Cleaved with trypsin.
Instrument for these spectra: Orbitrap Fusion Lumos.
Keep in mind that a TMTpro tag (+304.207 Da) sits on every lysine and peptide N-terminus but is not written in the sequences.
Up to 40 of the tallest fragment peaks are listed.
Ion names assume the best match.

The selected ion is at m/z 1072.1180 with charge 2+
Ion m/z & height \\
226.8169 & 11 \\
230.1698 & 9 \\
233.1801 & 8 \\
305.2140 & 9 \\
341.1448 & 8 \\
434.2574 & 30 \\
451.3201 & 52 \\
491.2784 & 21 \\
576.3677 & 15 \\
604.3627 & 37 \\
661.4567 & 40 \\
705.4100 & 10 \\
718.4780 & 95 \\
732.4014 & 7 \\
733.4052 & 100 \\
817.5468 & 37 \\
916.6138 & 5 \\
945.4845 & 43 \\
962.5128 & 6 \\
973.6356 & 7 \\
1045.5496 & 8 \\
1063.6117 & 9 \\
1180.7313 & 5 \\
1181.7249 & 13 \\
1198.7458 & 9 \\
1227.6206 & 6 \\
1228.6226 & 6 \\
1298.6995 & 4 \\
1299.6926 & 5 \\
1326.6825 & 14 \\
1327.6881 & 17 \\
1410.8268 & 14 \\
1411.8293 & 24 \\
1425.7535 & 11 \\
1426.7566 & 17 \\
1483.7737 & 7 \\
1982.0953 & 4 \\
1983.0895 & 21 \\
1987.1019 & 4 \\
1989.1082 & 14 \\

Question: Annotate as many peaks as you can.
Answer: y1 (451.3201) | y3 (661.4567) | y4 (718.4780) | y5 (817.5468) | y6 (916.6138) | y7 (973.6356) | y9 (1198.7458) | y11 (1410.8268) | b1 (434.2574) | b2 (491.2784) | b3 (604.3627) | b4 (733.4052) | b6 (945.4845) | b9 (1227.6206) | b10 (1326.6825) | b11 (1425.7535) | y9-17 (1181.7249) | a3 (576.3677) | a4 (705.4100) | a10 (1298.6995) | prec-17^2 (1063.6117) | internal PDQ (341.1448) | tag ion (305.2140) | b9+i (1228.6226) | a10+i (1299.6926) | b10+i (1327.6881) | b11+i (1426.7566)

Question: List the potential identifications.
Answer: EGIEPDQPGVVGPIK
Match confidence: 0.99
Close rivals: none close

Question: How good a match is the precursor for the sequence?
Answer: Since the calculated m/z is 1072.1164, the error works out to +1.5 ppm.

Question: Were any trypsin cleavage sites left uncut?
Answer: There are none.